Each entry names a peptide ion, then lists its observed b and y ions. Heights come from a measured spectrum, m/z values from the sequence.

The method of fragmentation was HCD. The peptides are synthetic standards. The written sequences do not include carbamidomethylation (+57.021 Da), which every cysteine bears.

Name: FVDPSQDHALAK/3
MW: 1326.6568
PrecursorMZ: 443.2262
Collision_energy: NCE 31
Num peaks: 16
147.1128 100 y1
166.1206 1 y3(2+)
218.1499 26 y2
247.1441 15 b2
327.6821 1 y6(2+)
331.2340 4 y3
362.1711 7 b3
435.2274 20 y8(2+)
483.7538 62 y9(2+)
539.3300 9 y5
541.2673 16 y10(2+)
591.2829 2 b11(2+)
654.3569 7 y6
782.4155 5 y7
869.4476 12 y8
966.5003 4 y9

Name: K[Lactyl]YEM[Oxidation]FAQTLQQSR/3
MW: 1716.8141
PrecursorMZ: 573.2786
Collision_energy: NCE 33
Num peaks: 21
175.1190 21 y1
262.1510 14 y2
316.1797 4 y5(2+)
320.6360 15 b4(2+)
364.1867 19 b2
390.2096 34 y3
394.1702 3 b5(2+)
429.6888 6 b6(2+)
493.2293 26 b3
518.2681 100 y4
544.2419 5 b8(2+)
631.3522 55 y5
640.2647 63 b4
732.3999 80 y6
787.3331 39 b5
858.3702 10 b6
860.4584 54 y7
931.4955 3 y8
986.4288 4 b7
1078.5640 1 y9
1087.4764 2 b8

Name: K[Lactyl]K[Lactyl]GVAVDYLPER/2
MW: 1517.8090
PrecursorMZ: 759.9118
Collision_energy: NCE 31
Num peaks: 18
175.1190 44 y1
304.1616 9 y2
401.2395 100 b2
458.2609 27 b3
514.2984 13 y4
557.3293 14 b4
608.3346 1 b10(2+)
628.3665 5 b5
677.3617 20 y5
727.4349 1 b6
792.3887 13 y6
891.4570 26 y7
962.4942 53 y8
1061.5626 7 y9
1118.5841 95 y10
1118.6093 95 b9
1318.7002 18 y11
1344.7046 1 b11

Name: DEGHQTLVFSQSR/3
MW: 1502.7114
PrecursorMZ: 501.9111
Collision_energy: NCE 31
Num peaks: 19
175.1190 31 y1
195.6084 1 y3(2+)
239.1244 5 y4(2+)
245.0768 6 b2
262.1510 9 y2
312.6586 8 y5(2+)
334.6353 7 b6(2+)
390.2096 16 y3
439.1572 6 b4
469.2587 4 y8(2+)
477.2416 69 y4
567.2158 8 b5
624.3100 100 y5
630.3282 5 y11(2+)
668.2634 25 b6
723.3784 30 y6
781.3475 37 b7
880.4159 11 b8
1065.5687 2 y9

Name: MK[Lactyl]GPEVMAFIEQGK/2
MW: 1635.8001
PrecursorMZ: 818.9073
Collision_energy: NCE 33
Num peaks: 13
147.1128 100 y1
204.1343 63 y2
332.1638 91 b2
332.1928 47 y3
389.1853 74 b3
461.2354 84 y4
462.2364 31 y8(2+)
574.3195 94 y5
721.3879 36 y6
792.4250 48 y7
923.4655 30 y8
1022.5339 33 y9
1305.6508 60 y12

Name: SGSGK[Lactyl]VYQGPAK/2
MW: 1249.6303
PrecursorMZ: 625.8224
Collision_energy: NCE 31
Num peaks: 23
145.0608 31 b2
147.1128 36 y1
218.1499 5 y2
232.0928 17 b3
289.1143 3 b4
315.2027 21 y3
372.2242 75 y4
481.7689 11 y8(2+)
489.2303 20 b5
500.2827 20 y5
510.2797 7 y9(2+)
553.7957 1 y10(2+)
582.3064 8 y11(2+)
588.2988 8 b6
663.3461 88 y6
751.3621 14 b7
762.4145 100 y7
879.4207 1 b8
936.4421 1 b9
962.5306 21 y8
1019.5520 30 y9
1106.5841 11 y10
1163.6055 2 y11

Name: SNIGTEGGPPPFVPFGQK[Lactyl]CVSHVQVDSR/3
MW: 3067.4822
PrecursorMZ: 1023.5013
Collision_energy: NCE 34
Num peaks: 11
175.1190 100 y1
202.0822 78 b2
262.1510 93 y2
315.1663 19 b3
377.1779 9 y3
604.3049 26 y5
703.3734 17 y6
840.4323 20 y7
927.4643 31 y8
1205.6023 53 y21(2+)
1554.7587 19 b16